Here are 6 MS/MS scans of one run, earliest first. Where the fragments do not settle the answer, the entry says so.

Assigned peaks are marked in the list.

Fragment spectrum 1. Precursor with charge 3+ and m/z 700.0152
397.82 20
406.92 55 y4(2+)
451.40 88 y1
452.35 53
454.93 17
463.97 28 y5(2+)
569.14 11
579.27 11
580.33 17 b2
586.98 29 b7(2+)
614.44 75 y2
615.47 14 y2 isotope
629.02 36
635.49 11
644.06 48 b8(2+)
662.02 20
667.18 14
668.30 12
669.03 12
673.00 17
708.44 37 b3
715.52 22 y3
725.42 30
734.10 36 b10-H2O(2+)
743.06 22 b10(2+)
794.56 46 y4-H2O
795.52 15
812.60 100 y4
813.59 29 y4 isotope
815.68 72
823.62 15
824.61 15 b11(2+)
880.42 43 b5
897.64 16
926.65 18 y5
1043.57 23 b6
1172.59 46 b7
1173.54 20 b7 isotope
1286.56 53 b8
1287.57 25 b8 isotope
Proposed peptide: (+304.21)-M(+15.99)QQN(+0.98)GYENPTYK(+304.21), fairly high

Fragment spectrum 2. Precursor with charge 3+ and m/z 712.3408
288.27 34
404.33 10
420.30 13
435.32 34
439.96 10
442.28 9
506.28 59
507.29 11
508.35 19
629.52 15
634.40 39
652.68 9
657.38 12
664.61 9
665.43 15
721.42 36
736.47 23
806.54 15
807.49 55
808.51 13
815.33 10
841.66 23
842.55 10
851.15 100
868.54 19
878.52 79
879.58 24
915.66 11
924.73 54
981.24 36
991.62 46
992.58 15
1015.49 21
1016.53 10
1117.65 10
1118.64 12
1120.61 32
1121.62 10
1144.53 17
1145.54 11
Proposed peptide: unknown

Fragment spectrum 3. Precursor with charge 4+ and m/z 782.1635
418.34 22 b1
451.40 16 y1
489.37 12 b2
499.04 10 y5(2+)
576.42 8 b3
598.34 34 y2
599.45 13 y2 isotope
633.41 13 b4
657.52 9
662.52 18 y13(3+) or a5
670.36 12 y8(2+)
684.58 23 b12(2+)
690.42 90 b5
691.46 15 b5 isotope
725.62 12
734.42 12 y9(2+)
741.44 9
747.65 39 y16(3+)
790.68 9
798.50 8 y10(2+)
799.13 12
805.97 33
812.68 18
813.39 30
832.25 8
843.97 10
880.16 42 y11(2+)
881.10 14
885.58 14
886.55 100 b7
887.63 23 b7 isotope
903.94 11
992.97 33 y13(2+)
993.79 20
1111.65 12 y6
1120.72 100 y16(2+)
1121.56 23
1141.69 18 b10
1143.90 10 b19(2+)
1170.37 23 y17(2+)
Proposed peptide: (+304.21)-LASGGPVDT(-18.01)GPEYQQEVDRELFK(+304.21), low or (+304.21)-LASGGPVD(-18.01)TGPEYQQEVDRELFK(+304.21), very low

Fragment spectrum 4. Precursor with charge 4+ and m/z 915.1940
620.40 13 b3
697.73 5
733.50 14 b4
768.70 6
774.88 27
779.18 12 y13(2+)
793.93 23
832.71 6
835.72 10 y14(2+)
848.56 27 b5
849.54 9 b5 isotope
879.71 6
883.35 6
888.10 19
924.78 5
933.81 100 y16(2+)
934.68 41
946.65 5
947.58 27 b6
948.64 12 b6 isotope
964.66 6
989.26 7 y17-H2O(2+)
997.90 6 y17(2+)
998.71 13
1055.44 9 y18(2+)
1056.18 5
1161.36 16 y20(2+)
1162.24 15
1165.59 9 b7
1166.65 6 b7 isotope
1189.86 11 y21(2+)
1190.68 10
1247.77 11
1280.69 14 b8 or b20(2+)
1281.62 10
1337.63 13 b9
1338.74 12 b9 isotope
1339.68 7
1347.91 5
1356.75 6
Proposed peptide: (+304.21)-SVELDVW(+31.99)DGPDNEPVIYTGHTM(+15.99)TSQIVFR, medium or (+304.21)-SVELDVW(+31.99)DGPDNEPVIYTGH(+15.99)TMTSQIVFR, very low

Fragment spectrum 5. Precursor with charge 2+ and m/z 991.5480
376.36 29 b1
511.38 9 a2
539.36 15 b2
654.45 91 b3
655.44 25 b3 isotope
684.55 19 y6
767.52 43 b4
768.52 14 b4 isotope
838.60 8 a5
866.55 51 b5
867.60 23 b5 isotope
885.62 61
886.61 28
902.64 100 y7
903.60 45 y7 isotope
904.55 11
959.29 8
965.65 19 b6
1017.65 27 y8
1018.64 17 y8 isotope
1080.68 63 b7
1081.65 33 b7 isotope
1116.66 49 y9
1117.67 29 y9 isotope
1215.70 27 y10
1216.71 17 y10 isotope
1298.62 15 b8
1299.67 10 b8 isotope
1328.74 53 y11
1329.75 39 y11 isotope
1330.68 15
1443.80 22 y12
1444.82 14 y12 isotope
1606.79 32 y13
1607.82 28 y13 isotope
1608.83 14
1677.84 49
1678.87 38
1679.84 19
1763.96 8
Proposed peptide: (+304.21)-AYDLVVDW(+31.99)PVTLVR, fairly high

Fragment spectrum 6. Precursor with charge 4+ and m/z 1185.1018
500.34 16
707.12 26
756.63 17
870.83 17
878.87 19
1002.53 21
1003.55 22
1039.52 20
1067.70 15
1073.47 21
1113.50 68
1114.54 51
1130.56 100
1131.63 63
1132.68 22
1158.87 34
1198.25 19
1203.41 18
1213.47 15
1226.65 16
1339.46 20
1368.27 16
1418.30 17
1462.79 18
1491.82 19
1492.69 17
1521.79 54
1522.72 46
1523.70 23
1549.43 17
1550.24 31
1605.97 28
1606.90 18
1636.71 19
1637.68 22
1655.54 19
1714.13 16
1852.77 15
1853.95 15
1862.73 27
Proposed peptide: unassigned

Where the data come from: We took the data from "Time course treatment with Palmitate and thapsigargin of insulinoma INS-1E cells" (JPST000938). Biological source: Rattus rattus. Rat INS-1E insulinoma cells were treated with palmitate or thapsigargin over a time course (0, 4, 16, 24 h) in biological duplicate, each set labelled with iTRAQ 8-plex. The study maps the beta-cell proteome response to lipotoxicity and ER stress. The sample: material: INS-1E insulinoma cells; strain: INS-1E. Digestion was done with trypsin. MS instrument: LTQ Orbitrap Velos | fragmentation: CID. Low-resolution MS/MS; allow 0.5 m/z on fragment masses.